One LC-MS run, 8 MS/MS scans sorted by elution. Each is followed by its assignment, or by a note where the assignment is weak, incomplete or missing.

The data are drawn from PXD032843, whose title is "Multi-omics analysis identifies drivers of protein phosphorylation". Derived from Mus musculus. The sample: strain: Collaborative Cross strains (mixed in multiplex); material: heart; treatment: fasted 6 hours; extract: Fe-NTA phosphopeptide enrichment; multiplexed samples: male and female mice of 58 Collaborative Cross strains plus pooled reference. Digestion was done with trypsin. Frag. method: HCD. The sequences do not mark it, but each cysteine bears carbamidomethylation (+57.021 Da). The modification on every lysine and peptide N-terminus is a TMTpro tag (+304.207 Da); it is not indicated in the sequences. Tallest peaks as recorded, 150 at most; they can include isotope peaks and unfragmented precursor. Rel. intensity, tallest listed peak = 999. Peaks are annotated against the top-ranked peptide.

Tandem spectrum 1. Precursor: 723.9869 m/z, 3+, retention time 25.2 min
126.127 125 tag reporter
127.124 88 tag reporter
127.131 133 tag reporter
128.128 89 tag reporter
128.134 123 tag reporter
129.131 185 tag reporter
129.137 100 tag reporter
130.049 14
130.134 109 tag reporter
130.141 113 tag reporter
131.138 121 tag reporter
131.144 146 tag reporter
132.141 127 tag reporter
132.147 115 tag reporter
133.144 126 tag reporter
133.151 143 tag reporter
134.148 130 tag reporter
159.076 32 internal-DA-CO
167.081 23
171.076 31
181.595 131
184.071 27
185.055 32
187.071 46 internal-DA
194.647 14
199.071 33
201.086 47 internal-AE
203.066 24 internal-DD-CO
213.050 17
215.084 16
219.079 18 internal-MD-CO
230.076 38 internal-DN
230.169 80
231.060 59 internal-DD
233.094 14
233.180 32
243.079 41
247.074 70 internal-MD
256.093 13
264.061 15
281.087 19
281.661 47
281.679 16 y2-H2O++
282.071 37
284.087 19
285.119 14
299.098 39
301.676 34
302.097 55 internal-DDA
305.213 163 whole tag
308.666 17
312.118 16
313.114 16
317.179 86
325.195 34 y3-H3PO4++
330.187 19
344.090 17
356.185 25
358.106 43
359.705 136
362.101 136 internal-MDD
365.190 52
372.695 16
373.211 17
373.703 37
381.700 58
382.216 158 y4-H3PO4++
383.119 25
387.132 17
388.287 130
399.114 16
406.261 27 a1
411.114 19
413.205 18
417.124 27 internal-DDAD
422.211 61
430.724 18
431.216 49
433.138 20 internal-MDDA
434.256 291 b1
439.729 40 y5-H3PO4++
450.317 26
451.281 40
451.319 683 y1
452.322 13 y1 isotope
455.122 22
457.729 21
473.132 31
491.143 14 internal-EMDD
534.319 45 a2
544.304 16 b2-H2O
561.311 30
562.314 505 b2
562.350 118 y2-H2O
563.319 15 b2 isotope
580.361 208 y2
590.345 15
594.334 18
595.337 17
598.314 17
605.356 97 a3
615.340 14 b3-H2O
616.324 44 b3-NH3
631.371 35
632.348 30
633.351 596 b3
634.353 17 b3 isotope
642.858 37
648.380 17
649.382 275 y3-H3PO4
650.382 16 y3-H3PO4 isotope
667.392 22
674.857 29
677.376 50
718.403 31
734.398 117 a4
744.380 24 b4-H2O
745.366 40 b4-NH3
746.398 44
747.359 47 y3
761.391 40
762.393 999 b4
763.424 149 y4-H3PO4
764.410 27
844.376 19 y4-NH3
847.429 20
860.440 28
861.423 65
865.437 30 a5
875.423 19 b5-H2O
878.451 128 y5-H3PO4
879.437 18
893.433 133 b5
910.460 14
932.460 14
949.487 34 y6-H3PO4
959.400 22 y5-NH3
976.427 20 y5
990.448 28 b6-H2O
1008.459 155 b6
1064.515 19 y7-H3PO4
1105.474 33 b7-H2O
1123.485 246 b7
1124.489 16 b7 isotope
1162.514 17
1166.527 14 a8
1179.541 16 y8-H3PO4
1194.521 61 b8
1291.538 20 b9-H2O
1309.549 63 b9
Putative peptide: EQAEMDDADNS[Phospho]EK
Confidence: very strong, 99%
Monoisotopic mass: 2168.9430 Da

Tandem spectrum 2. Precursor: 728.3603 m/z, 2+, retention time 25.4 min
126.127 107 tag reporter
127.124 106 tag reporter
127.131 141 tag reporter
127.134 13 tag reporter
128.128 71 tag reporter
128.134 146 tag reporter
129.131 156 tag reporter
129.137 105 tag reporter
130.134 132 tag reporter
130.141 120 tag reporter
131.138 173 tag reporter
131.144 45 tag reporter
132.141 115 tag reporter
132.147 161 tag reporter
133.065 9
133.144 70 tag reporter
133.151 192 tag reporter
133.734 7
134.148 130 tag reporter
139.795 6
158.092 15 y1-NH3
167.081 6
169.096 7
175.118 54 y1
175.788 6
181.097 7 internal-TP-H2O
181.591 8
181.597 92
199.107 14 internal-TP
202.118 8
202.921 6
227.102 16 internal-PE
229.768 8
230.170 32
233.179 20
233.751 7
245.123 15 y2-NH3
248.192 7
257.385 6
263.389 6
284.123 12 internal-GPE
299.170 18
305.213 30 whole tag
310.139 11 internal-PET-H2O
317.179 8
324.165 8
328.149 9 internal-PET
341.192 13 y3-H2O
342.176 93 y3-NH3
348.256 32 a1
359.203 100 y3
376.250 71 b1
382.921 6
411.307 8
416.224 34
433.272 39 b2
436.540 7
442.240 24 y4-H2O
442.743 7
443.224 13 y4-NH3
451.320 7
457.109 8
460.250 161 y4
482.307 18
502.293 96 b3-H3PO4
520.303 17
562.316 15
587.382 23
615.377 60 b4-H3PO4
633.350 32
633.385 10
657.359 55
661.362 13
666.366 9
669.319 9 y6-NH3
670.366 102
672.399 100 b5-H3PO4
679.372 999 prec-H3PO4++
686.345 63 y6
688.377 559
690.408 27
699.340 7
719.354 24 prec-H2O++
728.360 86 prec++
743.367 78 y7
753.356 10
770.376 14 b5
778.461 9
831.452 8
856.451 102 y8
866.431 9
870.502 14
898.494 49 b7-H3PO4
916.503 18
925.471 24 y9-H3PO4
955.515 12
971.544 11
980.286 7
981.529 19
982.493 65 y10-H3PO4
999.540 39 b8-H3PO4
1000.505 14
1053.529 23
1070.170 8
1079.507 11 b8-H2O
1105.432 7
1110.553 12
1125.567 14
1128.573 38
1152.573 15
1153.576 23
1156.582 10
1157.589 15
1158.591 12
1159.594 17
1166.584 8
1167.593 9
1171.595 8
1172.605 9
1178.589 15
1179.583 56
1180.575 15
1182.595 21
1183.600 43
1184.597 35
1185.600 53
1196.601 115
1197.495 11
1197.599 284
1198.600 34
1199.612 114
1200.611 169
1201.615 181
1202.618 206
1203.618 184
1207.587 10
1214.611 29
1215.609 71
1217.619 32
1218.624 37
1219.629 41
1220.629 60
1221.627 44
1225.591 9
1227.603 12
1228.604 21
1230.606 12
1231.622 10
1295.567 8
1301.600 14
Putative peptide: AGS[Phospho]LGPETPSR
Confidence: very strong, 99%
Monoisotopic mass: 1454.7091 Da; Protein match: Serine/threonine-protein kinase WNK2 (Wnk2, Q3UH66)

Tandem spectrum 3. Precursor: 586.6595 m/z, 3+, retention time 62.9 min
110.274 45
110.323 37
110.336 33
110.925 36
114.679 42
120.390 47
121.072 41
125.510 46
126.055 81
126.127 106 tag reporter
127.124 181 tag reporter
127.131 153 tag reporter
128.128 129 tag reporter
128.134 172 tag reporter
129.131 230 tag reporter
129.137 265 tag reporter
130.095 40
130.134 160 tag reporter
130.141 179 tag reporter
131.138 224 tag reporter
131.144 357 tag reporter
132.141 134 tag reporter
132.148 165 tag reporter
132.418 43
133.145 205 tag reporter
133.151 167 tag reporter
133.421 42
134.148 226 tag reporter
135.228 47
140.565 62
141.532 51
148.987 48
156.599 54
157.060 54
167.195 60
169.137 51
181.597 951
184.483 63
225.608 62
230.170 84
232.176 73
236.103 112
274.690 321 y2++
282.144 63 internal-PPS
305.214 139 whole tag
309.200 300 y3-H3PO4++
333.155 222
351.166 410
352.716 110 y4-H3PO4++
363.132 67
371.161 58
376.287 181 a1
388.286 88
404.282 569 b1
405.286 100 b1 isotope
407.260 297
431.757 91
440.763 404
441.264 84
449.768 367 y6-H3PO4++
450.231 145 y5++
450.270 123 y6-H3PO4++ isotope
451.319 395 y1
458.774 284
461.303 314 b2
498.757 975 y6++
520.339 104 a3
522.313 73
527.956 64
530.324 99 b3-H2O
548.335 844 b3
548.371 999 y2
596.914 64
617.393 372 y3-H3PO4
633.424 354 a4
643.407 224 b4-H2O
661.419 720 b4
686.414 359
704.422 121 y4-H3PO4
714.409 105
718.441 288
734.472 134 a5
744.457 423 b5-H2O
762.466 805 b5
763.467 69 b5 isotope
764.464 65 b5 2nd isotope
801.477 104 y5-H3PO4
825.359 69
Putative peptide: VGSLTPPSS[Phospho]PK
Confidence: very strong, 98%
Monoisotopic mass: 1756.9621 Da; Protein match: AP2-associated protein kinase 1 (Aak1, Q3UHJ0)

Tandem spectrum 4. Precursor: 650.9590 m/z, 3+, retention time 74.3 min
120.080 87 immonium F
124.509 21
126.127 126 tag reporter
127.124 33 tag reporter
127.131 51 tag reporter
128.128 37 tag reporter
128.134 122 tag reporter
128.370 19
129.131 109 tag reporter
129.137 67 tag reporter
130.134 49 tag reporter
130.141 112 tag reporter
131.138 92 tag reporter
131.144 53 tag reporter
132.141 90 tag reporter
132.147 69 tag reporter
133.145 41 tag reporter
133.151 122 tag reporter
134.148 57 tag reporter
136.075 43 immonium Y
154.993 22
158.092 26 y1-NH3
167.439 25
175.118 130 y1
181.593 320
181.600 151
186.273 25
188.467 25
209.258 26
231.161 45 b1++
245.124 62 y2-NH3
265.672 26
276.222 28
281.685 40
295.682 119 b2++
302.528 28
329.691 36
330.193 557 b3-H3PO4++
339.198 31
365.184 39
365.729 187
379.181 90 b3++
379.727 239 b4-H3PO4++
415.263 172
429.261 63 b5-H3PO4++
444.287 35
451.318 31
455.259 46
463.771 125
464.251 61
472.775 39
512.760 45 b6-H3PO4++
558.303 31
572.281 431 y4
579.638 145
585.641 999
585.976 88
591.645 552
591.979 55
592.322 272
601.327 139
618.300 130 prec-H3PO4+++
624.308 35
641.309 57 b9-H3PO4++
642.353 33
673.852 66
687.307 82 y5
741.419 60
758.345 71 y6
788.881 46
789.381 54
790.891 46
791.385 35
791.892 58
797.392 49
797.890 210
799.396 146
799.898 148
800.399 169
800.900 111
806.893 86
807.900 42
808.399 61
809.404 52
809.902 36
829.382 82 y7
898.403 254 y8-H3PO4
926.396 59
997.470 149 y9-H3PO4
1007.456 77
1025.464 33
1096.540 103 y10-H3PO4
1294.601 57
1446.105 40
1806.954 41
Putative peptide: RES[Phospho]VVS[Phospho]AADYFSR
Confidence: very strong, 99%
Monoisotopic mass: 1949.8610 Da; Protein match: Leucine-rich repeat flightless-interacting protein 2 (Lrrfip2, A0A668KLE1)

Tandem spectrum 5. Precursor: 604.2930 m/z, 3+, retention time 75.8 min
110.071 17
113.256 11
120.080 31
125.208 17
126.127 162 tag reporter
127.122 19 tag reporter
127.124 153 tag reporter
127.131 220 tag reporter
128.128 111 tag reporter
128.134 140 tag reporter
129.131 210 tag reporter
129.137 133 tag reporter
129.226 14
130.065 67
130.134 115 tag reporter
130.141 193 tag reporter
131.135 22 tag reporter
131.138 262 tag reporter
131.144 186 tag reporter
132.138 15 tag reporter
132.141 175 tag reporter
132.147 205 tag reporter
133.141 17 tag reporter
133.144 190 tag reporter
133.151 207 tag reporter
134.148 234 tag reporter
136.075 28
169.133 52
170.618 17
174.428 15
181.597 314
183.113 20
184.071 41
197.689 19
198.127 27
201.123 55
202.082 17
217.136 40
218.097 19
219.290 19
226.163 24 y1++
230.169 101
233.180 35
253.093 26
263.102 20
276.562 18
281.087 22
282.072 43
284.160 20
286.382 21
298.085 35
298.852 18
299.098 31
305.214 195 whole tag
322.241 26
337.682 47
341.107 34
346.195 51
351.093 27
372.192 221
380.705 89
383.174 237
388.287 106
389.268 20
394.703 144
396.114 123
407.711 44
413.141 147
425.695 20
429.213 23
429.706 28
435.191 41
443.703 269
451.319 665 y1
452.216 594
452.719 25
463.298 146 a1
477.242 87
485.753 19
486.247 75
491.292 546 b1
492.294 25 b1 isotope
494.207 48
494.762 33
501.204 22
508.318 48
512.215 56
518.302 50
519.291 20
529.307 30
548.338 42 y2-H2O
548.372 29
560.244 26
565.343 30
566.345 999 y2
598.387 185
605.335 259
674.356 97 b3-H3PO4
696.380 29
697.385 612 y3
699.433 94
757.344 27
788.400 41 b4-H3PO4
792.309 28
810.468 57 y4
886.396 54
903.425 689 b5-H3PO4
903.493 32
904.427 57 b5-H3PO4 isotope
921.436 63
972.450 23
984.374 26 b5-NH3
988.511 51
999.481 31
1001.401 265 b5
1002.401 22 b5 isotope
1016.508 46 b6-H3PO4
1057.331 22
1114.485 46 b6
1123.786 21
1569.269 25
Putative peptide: WNS[Phospho]NDLMDK
Confidence: very strong, 99%
Monoisotopic mass: 1809.8618 Da; Protein match: Membrane-associated phosphatidylinositol transfer protein 2 (Pitpnm2, Q6ZPQ6)

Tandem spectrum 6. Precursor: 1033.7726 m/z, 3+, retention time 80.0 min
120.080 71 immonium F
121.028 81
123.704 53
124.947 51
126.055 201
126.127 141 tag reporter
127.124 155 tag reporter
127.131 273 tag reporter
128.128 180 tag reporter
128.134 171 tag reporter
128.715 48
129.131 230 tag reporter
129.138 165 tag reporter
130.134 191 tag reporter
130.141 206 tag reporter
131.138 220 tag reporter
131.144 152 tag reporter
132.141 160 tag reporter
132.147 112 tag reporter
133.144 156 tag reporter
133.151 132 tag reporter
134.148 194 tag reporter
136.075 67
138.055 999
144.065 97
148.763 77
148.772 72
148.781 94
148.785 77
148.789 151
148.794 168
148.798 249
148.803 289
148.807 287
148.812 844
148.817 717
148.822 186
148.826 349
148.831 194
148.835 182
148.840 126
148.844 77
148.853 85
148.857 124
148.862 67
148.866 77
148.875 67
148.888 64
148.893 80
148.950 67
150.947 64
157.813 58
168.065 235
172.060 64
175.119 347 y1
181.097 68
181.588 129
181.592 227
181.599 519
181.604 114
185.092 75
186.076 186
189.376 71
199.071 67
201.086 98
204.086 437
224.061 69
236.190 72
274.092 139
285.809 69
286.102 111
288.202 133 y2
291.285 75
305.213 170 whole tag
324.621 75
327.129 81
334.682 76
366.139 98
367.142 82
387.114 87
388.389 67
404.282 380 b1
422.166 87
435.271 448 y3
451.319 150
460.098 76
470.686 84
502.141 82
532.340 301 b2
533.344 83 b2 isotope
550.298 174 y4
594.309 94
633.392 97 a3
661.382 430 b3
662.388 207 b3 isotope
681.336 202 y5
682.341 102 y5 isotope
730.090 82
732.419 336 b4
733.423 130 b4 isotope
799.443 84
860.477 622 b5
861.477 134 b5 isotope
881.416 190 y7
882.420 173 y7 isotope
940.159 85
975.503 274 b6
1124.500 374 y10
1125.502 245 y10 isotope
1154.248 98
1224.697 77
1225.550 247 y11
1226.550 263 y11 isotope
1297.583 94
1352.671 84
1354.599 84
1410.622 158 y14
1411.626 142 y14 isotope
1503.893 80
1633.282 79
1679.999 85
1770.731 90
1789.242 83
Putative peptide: VQEAQDS[Phospho]DSDTEGGATGGEAEMDFLR
Confidence: moderate, 65%
Lower-ranked matches: VQEAQDSDS[Phospho]DTEGGATGGEAEMDFLR - very weak, 25%; VQEAQDSDSDT[Phospho]EGGATGGEAEMDFLR - very weak, 5%
Protein match: NAD-dependent protein deacetylase sirtuin-2 (Sirt2, Q8VDQ8)

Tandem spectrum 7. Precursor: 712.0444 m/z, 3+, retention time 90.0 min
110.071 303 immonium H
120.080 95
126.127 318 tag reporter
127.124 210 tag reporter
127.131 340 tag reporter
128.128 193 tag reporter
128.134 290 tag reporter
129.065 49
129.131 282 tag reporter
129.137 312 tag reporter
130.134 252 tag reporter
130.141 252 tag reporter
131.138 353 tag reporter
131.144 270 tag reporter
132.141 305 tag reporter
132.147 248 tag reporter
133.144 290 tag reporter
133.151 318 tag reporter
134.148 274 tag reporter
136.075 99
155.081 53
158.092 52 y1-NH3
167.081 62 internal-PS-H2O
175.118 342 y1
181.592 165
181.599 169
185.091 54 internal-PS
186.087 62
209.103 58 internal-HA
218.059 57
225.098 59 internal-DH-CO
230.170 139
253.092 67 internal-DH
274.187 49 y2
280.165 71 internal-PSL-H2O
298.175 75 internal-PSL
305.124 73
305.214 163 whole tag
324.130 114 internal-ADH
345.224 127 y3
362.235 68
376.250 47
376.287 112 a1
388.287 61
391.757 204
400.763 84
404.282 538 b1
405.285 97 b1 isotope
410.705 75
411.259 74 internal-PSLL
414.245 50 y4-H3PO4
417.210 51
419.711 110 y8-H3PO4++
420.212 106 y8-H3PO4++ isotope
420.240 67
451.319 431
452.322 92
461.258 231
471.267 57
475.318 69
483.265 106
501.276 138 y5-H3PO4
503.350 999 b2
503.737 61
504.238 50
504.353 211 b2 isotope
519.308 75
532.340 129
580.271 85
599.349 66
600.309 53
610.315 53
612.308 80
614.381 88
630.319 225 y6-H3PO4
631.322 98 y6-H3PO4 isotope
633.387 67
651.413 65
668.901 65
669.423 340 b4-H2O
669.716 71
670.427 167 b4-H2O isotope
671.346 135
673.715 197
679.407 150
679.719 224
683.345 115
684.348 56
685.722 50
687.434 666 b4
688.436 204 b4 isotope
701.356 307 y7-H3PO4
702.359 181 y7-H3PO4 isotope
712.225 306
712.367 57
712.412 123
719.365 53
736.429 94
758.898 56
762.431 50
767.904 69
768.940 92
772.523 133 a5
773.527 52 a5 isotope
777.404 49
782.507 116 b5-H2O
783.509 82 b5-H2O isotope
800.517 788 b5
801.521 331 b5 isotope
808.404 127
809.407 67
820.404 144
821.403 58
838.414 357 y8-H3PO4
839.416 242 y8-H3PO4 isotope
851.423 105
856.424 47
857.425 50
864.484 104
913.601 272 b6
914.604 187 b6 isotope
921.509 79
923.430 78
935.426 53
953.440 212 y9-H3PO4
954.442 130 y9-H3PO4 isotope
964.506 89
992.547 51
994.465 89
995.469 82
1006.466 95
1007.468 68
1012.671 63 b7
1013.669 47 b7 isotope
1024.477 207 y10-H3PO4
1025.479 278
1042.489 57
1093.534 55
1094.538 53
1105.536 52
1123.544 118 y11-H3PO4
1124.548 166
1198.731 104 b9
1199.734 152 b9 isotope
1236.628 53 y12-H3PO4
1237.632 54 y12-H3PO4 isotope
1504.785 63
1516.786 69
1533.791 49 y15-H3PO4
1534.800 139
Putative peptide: VVPSLLVADHAESS[Phospho]AVR
Confidence: moderate, 75%
Lower-ranked matches: VVPSLLVADHAES[Phospho]SAVR - very weak, 20%

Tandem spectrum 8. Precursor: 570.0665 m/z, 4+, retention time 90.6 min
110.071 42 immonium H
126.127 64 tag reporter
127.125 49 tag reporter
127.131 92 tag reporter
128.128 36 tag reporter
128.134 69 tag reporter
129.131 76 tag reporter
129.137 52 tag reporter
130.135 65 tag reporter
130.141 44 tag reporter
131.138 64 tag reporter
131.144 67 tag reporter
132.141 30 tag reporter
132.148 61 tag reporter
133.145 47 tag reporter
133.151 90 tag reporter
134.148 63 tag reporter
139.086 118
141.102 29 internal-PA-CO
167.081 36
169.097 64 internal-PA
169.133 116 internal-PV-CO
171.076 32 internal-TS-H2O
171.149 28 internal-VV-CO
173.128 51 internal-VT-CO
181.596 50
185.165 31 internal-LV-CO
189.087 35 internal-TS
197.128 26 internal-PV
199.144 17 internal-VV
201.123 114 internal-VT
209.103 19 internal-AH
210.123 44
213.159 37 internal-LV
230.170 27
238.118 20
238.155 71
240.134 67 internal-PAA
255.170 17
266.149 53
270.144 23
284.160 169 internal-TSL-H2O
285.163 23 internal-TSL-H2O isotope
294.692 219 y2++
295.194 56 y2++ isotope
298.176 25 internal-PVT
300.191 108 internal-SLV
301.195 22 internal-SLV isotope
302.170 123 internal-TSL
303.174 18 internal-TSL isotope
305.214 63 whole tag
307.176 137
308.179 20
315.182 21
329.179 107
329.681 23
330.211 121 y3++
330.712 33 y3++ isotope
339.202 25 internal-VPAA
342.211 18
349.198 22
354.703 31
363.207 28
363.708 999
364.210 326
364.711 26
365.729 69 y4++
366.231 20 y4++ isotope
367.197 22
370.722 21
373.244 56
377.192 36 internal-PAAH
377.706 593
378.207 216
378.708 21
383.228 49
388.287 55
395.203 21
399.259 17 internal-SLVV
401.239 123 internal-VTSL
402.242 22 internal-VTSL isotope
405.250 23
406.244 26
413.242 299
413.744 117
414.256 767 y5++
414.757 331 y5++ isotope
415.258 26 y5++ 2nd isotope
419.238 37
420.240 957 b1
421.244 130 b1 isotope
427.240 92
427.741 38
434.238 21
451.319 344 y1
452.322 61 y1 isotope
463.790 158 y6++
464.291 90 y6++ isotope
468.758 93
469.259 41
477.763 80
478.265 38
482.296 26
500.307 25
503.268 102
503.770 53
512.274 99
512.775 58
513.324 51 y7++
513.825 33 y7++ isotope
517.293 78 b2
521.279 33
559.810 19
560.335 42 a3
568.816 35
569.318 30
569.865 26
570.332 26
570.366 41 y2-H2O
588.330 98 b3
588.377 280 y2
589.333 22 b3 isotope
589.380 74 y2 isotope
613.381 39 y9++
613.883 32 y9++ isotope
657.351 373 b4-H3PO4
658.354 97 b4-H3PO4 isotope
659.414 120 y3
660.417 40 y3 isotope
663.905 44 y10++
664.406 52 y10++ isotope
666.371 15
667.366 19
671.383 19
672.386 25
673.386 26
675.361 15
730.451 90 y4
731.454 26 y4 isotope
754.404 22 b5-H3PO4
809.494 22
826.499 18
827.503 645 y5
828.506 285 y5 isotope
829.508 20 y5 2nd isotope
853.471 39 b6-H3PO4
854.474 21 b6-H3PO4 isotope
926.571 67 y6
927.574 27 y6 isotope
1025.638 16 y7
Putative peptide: DPAS[Phospho]PVTSLVVPAAHK
Confidence: very strong, 99%
Monoisotopic mass: 2276.2427 Da; Protein match: Nascent polypeptide-associated complex subunit alpha, muscle-specific form (Naca, P70670)